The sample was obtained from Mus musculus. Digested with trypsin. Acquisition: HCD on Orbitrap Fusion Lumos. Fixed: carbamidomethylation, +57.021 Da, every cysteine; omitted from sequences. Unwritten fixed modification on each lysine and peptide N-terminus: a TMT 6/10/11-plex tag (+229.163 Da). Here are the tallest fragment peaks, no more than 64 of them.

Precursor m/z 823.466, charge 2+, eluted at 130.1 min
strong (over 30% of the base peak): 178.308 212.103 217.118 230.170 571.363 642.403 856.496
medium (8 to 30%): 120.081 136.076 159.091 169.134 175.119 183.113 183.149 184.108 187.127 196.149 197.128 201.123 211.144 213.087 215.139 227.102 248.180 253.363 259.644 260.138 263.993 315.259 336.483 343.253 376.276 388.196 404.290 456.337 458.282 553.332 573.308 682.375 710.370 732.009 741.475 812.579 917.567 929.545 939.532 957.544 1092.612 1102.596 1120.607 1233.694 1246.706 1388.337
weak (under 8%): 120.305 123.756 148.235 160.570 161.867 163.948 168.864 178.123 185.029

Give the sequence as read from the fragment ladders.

Precursor m/z 823.466, charge 2+, neutral mass 1644.917 Da.

b series (read from the N-terminus; start 1.007, a proton):
b1 343.253: +342.246 = L/I with the terminal +229.16
b2 456.337: +113.084 = L/I
b3 571.363: +115.026 = D
b4 642.403: +71.040 = A
b5 741.475: +99.072 = V
b6 856.496: +115.021 = D
b7 957.544: +101.048 = T
b8 1120.607: +163.063 = Y
b9 1233.694: +113.087 = L/I
Taking water and the last b ion from MH+ leaves 394.22 = a gap (residues unknown)

Combined: LLDAVDTYL<394.22>. These steps give only the mass of each gap. Any L could be I.

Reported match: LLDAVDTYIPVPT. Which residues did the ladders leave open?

394.22: PVPT, 394.222 by calculation
Whole peptide: calculated 1644.918 Da, measured 1644.917.

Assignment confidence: 0.99
Fragment assignments:
Y immonium 136.076
y2+ 217.118
whole tag 230.170
a1+ 315.259
b1+ 343.253
b2+ 456.337
b3+ 571.363
b4+ 642.403
b5+ 741.475
b6+ 856.496
a7+ 929.545
b7-H2O+ 939.532
b7+ 957.544
a8+ 1092.612
b8-H2O+ 1102.596
b8+ 1120.607
b9+ 1233.694